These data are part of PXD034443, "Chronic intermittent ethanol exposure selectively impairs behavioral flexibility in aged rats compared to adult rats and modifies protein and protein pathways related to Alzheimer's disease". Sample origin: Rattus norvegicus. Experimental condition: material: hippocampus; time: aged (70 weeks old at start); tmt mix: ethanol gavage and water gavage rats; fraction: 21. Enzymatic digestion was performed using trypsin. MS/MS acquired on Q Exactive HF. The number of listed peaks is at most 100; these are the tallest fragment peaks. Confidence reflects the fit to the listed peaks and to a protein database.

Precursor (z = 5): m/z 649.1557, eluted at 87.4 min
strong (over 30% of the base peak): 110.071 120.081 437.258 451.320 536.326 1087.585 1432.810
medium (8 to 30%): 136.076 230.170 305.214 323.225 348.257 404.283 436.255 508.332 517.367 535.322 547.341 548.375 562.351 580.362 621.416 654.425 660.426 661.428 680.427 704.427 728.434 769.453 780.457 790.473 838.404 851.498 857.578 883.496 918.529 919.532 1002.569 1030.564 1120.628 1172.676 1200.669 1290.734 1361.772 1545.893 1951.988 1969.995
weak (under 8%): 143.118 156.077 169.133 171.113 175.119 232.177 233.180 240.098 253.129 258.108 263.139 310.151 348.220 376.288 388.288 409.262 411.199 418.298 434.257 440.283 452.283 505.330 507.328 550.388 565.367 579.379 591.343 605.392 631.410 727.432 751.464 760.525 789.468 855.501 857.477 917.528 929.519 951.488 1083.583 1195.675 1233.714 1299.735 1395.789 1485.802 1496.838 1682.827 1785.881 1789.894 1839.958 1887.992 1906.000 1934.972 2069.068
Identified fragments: nothing assigned
What it could be: unassigned
Measured neutral mass: 3240.742 Da